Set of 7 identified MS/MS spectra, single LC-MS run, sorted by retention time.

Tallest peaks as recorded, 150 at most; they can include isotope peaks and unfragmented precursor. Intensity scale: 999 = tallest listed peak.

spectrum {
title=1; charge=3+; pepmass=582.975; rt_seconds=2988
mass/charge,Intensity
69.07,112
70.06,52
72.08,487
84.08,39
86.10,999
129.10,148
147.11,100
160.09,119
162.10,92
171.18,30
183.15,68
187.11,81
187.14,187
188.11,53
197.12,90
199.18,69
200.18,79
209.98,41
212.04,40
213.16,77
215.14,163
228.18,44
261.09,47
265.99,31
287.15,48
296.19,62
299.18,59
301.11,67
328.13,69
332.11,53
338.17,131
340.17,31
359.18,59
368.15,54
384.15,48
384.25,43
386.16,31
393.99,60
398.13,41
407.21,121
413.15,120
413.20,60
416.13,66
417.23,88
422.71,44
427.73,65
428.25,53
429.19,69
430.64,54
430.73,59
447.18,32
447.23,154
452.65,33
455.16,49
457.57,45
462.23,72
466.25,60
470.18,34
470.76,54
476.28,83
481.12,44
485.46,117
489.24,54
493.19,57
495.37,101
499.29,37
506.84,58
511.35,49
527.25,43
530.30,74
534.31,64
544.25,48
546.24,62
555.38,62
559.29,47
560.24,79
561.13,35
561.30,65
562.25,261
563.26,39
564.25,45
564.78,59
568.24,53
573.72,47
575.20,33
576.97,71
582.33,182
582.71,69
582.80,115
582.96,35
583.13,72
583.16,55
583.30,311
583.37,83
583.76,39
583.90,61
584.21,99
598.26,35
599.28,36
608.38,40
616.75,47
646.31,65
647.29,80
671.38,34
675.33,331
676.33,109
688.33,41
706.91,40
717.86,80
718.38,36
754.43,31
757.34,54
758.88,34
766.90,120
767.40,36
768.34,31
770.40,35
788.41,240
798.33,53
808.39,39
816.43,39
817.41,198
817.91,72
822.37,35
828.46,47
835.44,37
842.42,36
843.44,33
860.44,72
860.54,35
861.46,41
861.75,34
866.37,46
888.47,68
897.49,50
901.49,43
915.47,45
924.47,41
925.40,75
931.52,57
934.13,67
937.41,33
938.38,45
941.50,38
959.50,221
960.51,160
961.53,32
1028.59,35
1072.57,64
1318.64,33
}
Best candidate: VTISKDDTVILDGAGDK 90%
Modified residues: none | Bonds covered: 5 of 16 | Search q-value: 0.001 | Residues the ladder does not order: V1-T8, G13-K17
Fragment assignments:
* 447.23 = y5
* 562.25 = y6
* 675.33 = y7
* 338.17 = y7²⁺
* 788.41 = y8
* 860.44 = b8
* 430.73 = b8²⁺
* 959.50 = b9
* 1072.57 = b10
* 770.40 = y8-H2O
* 296.19 = b3-H2O
* 842.42 = b8-H2O
* 941.50 = b9-H2O
* 931.52 = a9
* 576.97 = precursor-H2O³⁺
* 332.11 = internal DDT
* 72.08 = Imm-V
* 86.10 = Imm-L/I
* 676.33 = y7 iso1
* 960.51 = b9 iso1

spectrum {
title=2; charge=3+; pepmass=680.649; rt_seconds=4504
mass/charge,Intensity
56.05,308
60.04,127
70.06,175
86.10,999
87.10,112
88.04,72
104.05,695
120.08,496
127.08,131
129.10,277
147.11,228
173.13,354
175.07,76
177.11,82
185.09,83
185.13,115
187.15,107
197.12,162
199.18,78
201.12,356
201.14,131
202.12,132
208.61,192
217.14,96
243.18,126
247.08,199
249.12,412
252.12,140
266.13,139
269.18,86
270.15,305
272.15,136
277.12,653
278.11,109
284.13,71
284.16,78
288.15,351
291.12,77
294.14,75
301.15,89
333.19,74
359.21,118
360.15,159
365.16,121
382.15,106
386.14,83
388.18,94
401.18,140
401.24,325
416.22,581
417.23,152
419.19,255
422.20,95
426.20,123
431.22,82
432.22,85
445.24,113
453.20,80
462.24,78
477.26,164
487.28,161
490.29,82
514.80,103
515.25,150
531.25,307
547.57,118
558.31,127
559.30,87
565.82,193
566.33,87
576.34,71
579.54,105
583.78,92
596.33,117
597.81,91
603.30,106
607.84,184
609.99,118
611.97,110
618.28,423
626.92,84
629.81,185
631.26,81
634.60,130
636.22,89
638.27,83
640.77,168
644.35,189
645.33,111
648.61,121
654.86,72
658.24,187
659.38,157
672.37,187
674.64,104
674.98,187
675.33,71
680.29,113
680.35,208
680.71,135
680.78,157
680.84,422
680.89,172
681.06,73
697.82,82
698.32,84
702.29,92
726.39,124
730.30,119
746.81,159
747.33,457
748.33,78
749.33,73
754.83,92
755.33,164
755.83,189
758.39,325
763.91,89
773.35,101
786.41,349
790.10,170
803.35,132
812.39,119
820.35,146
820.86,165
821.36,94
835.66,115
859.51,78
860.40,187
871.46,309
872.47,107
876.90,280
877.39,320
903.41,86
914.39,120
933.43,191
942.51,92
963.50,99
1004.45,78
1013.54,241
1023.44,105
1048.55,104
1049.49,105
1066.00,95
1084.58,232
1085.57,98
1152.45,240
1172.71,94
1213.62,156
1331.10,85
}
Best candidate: SSILMDIKPWDDETDM(+15.99)K 90%
Modified residues: oxidation on M16 | Bonds covered: 8 of 16 | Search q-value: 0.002 | Residues the ladder does not order: D6-I7, P9-D15
Fragment assignments:
* 147.11 = y1
* 294.14 = y2
* 1152.45 = y9
* 640.77 = y10²⁺
* 754.83 = y12²⁺
* 820.35 = y13²⁺
* 876.90 = y14²⁺
* 933.43 = y15²⁺
* 175.07 = b2
* 288.15 = b3
* 401.24 = b4
* 129.10 = y1-H2O
* 277.12 = y2-NH3
* 270.15 = b3-H2O
* 871.46 = b8-NH3
* 60.04 = a1
* 674.64 = precursor-H2O³⁺
* 674.98 = precursor-NH3³⁺
* 360.15 = internal LMD
* 70.06 = Imm-P
* 86.10 = Imm-L/I
* 88.04 = Imm-D
* 104.05 = Imm-M
* 87.10 = Imm-L/I iso1
* 755.33 = y12²⁺ iso1
* 755.83 = y12²⁺ iso2
* 820.86 = y13²⁺ iso1
* 821.36 = y13²⁺ iso2

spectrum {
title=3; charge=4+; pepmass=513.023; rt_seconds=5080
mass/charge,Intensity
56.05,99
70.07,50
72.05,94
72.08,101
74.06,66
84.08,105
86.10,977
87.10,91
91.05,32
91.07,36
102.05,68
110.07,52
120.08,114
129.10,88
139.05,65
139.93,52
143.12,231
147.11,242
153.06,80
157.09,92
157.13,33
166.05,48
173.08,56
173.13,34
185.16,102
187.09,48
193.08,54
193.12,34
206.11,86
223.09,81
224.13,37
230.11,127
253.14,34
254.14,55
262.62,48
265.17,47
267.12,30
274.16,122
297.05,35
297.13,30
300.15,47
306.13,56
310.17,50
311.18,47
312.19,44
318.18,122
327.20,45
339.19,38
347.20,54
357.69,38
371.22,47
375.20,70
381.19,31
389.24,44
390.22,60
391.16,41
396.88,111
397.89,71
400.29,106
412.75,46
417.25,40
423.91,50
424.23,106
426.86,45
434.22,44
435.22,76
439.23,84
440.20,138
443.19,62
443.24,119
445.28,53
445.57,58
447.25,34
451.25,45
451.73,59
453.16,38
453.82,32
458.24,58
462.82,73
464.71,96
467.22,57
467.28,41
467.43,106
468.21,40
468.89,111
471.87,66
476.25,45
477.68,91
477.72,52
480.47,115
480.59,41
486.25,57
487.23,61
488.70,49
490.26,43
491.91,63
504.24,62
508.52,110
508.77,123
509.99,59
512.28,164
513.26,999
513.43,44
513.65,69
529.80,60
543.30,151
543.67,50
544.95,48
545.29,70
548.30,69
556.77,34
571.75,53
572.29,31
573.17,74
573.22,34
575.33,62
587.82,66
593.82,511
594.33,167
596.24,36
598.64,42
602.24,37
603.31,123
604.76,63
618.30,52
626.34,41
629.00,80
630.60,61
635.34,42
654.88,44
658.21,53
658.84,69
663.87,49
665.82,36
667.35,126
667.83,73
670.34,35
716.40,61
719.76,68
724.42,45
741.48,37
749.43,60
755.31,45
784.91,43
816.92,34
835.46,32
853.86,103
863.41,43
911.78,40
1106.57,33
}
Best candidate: FGIVEGLM(+15.99)TTVHSITATQK 99%
Modified residues: oxidation on M8 | Bonds covered: 10 of 18 | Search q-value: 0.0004 | Residues the ladder does not order: F1-I3, E5-G6, T10-V11, H12-I14, A16-Q18
Fragment assignments:
* 147.11 = y1
* 447.25 = y4
* 224.13 = y4²⁺
* 548.30 = y5
* 443.24 = y8²⁺
* 543.30 = y10²⁺
* 593.82 = y11²⁺
* 667.35 = y12²⁺
* 816.92 = y15²⁺
* 544.95 = y15³⁺
* 318.18 = b3
* 417.25 = b4
* 603.31 = b6
* 716.40 = b7
* 635.34 = y12-CH4SO²⁺
* 658.84 = y12-NH3²⁺
* 784.91 = y15-CH4SO²⁺
* 187.09 = b2-H2O
* 508.52 = precursor-H2O⁴⁺
* 508.77 = precursor-NH3⁴⁺
* 300.15 = internal EGL
* 439.23 = internal TTVH
* 72.08 = Imm-V
* 84.08 = Imm-K-NH3
* 86.10 = Imm-L/I
* 110.07 = Imm-H
* 87.10 = Imm-L/I iso1
* 545.29 = y15³⁺ iso1
* 594.33 = y11²⁺ iso1

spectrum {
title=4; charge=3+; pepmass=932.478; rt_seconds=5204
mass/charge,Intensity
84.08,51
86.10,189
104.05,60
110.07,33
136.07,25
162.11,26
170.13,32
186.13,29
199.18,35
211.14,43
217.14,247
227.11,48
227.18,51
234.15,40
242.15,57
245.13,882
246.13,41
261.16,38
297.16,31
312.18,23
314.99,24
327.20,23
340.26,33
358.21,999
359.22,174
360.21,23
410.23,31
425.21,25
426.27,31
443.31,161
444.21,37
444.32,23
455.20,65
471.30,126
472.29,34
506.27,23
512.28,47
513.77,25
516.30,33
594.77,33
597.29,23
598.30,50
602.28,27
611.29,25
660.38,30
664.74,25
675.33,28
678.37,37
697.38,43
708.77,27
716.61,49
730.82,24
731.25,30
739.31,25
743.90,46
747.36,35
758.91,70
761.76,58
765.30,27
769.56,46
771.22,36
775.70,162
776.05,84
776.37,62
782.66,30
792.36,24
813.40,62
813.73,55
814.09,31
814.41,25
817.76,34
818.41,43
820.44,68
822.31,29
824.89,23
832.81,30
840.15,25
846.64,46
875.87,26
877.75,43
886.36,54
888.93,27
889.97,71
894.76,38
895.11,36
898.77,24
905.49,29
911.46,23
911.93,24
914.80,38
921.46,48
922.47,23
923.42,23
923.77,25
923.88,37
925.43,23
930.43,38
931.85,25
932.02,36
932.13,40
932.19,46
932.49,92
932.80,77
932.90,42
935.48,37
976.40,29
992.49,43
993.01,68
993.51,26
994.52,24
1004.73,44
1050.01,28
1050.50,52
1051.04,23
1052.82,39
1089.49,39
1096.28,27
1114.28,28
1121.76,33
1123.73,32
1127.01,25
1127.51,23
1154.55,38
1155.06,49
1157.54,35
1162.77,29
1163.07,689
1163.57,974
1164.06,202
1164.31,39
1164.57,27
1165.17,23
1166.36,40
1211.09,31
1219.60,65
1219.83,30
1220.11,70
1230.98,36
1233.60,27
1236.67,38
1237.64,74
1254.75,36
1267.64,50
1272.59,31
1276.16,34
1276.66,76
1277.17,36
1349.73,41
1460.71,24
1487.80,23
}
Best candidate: IMLLPEDNPNATHIMIATGTGVAPYR 90%
Modified residues: none | Bonds covered: 11 of 25 | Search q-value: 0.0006 | Residues the ladder does not order: I1-M2, P5-E6, P9-T12, I14-A17, G19-V22, A23-R26
Fragment assignments:
* 506.27 = y4
* 820.44 = y8
* 921.46 = y9
* 1349.73 = y13
* 743.90 = y14²⁺
* 935.48 = y18²⁺
* 992.49 = y19²⁺
* 1050.01 = y20²⁺
* 1163.07 = y22²⁺
* 1219.60 = y23²⁺
* 1276.16 = y24²⁺
* 245.13 = b2
* 358.21 = b3
* 471.30 = b4
* 697.38 = b6
* 1154.55 = y22-NH3²⁺
* 1267.64 = y24-NH3²⁺
* 217.14 = a2
* 199.18 = internal LL-CO
* 227.18 = internal LL
* 86.10 = Imm-L/I
* 104.05 = Imm-M
* 110.07 = Imm-H
* 246.13 = b2 iso1
* 359.22 = b3 iso1
* 922.47 = y9 iso1
* 1163.57 = y22²⁺ iso1
* 1220.11 = y23²⁺ iso1
* 1276.66 = y24²⁺ iso1
* 1277.17 = y24²⁺ iso2

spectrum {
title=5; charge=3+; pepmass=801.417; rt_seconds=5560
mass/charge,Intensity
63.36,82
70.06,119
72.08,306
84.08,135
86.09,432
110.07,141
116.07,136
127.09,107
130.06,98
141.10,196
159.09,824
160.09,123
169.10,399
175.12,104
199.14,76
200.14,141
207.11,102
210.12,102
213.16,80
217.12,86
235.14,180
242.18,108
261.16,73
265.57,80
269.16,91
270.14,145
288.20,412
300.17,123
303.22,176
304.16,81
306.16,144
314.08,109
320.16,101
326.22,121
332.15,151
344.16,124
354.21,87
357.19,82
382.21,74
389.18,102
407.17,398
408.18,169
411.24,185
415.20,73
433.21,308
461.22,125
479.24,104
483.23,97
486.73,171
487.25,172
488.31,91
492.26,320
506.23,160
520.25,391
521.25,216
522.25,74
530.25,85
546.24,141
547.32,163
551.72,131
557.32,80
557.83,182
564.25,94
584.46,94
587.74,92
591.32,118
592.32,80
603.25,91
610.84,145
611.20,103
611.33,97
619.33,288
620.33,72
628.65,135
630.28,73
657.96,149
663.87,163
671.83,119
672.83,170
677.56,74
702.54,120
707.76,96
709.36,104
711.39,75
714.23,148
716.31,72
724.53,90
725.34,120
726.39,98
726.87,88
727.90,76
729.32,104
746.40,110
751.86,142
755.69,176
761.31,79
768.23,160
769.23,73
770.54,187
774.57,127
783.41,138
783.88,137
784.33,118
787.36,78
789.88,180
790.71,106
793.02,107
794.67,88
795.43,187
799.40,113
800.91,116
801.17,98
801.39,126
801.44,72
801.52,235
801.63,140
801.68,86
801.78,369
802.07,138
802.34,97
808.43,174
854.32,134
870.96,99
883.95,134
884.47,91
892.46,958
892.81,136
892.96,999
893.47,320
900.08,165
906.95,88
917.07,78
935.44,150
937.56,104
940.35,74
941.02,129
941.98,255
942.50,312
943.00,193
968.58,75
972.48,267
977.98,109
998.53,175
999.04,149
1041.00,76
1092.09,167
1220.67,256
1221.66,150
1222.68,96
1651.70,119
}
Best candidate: YGWIVPAYTMPADAQHITVLR 90%
Modified residues: none | Bonds covered: 9 of 20 | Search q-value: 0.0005 | Residues the ladder does not order: Y1-W3, P6-A7, Y8-M10, P11-D13, A14-I17, T18-V19
Fragment assignments:
* 175.12 = y1
* 288.20 = y2
* 488.31 = y4
* 937.56 = y8
* 1220.67 = y11
* 610.84 = y11²⁺
* 808.43 = y14²⁺
* 892.46 = y16²⁺
* 941.98 = y17²⁺
* 998.53 = y18²⁺
* 407.17 = b3
* 520.25 = b4
* 619.33 = b5
* 799.40 = y14-H2O²⁺
* 883.95 = y16-NH3²⁺
* 492.26 = a4
* 591.32 = a5
* 795.43 = precursor-H2O³⁺
* 357.19 = internal GWI
* 433.21 = internal PAYT
* 564.25 = internal PAYTM
* 70.06 = Imm-P
* 72.08 = Imm-V
* 86.09 = Imm-L/I
* 110.07 = Imm-H
* 159.09 = Imm-W
* 160.09 = Imm-W iso1
* 408.18 = b3 iso1
* 620.33 = b5 iso1
* 892.96 = y16²⁺ iso1
* 893.47 = y16²⁺ iso2

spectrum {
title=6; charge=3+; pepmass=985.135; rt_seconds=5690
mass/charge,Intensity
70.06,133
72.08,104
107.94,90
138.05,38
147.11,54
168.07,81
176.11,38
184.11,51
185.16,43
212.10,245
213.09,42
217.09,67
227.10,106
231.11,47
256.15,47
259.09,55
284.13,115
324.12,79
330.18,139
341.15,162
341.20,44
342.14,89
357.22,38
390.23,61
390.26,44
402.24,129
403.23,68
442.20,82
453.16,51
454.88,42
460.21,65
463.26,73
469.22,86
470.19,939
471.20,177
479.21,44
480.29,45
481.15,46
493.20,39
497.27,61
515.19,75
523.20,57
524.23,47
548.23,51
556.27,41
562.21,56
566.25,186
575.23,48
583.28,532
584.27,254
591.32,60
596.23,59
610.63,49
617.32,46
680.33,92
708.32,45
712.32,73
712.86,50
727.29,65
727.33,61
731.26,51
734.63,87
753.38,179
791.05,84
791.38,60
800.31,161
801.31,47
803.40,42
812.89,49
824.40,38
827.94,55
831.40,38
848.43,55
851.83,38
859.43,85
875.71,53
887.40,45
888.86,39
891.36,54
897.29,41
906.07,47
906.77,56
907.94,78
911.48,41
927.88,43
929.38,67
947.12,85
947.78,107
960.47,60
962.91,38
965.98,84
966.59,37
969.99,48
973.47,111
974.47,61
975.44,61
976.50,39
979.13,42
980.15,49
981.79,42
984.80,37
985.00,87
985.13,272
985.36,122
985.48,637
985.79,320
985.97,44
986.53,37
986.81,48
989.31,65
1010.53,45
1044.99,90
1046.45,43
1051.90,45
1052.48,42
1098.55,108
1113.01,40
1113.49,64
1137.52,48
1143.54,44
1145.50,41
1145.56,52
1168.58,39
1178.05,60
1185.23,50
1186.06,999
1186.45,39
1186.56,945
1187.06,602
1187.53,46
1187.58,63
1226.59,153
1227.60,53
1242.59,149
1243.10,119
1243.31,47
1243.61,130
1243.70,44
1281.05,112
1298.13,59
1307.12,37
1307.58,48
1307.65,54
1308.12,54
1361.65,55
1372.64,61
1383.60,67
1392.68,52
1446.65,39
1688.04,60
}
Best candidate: NPEEIPWGESGADFVVESTGVFTDKDK 90%
Modified residues: none | Bonds covered: 13 of 26 | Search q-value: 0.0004 | Residues the ladder does not order: N1-P2, W7-E9, G11-F14, E17-S18, T19-V21, F22-D24, K25-D26
Fragment assignments:
* 147.11 = y1
* 390.23 = y3
* 753.38 = y6
* 1010.53 = y9
* 1226.59 = y11
* 712.86 = y13²⁺
* 907.94 = y17²⁺
* 1137.52 = y21²⁺
* 1186.06 = y22²⁺
* 1242.59 = y23²⁺
* 1307.12 = y24²⁺
* 212.10 = b2
* 341.15 = b3
* 470.19 = b4
* 583.28 = b5
* 680.33 = b6
* 1052.48 = b9
* 1307.65 = y12-H2O
* 1298.13 = y24-H2O²⁺
* 324.12 = b3-NH3
* 453.16 = b4-NH3
* 566.25 = b5-NH3
* 184.11 = a2
* 979.13 = precursor-H2O³⁺
* 985.13 = precursor³⁺
* 227.10 = internal PE
* 70.06 = Imm-P
* 72.08 = Imm-V
* 584.27 = b5 iso1
* 1186.56 = y22²⁺ iso1
* 1187.06 = y22²⁺ iso2
* 1227.60 = y11 iso1
* 1243.10 = y23²⁺ iso1
* 1243.61 = y23²⁺ iso2

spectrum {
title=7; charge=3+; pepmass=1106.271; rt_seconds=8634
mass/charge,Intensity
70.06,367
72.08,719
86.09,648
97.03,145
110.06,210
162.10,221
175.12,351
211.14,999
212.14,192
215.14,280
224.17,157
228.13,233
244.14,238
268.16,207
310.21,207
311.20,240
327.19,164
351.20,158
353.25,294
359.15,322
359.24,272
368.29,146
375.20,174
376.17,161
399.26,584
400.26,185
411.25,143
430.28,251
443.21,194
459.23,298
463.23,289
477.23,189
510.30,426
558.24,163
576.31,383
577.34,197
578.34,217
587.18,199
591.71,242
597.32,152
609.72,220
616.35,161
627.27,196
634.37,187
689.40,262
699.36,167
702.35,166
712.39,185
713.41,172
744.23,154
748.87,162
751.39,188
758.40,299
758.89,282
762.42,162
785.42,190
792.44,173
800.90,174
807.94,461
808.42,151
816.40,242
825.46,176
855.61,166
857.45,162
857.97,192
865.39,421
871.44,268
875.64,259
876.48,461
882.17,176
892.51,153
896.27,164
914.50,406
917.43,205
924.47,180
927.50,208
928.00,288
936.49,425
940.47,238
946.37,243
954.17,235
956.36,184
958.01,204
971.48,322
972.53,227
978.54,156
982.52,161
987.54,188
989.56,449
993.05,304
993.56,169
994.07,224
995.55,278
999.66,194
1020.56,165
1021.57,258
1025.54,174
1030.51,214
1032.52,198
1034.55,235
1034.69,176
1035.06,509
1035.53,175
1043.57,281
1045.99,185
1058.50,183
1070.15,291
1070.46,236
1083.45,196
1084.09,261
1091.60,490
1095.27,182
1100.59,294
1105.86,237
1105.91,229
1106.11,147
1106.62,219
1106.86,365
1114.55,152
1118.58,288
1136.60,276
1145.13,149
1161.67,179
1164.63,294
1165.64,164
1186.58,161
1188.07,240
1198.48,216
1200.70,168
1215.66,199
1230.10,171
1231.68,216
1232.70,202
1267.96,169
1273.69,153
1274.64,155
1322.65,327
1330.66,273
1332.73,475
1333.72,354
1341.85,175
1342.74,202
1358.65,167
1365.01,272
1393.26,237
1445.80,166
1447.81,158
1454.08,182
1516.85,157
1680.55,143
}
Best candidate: IPEVHIPEDPFLQVVSALTIEINQGFAALR 99%
Modified residues: none | Bonds covered: 20 of 29 | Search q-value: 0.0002 | Residues the ladder does not order: I1-P2, E3-H5, P7-D9, P10-F11, L12-Q13, A28-R30
Fragment assignments:
* 359.24 = y3
* 430.28 = y4
* 577.34 = y5
* 634.37 = y6
* 762.42 = y7
* 876.48 = y8
* 989.56 = y9
* 1118.58 = y10
* 1231.68 = y11
* 616.35 = y11²⁺
* 1332.73 = y12
* 1445.80 = y13
* 1516.85 = y14
* 211.14 = b2
* 576.31 = b5
* 689.40 = b6
* 1030.51 = b9
* 1274.64 = b11
* 758.40 = b13²⁺
* 807.94 = b14²⁺
* 857.45 = b15²⁺
* 936.49 = b17²⁺
* 993.05 = b18²⁺
* 1043.57 = b19²⁺
* 1164.63 = b21²⁺
* 972.53 = y9-NH3
* 892.51 = y17-H2O²⁺
* 927.50 = b17-H2O²⁺
* 928.00 = b17-NH3²⁺
* 1034.55 = b19-H2O²⁺
* 1035.06 = b19-NH3²⁺
* 1091.60 = b20-NH3²⁺
* 1100.59 = precursor-NH3³⁺
* 399.26 = internal ALTI
* 70.06 = Imm-P
* 72.08 = Imm-V
* 212.14 = b2 iso1
* 400.26 = internal ALTI iso1
* 758.89 = b13²⁺ iso1
* 993.56 = b18²⁺ iso1
* 994.07 = b18²⁺ iso2

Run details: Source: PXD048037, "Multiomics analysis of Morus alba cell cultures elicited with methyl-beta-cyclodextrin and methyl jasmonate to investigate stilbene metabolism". The sample was obtained from Morus alba. Lyophilized cells washed, phenol protein extraction, methanol/ammonium acetate precipitation, trypsin digestion, C18 cleanup; Agilent 1290 UHPLC with AdvanceBio Peptide mapping column, 3-40% ACN gradient, 6550 iFunnel Q-TOF, Auto MS/MS top 20, label-free. Conditions of this sample: material: suspension culture cells; extract: total protein, phenol extraction, tryptic digest. Proteolysis was carried out with trypsin. MS instrument: 6550 iFunnel Q-TOF LC/MS | fragmentation: CID.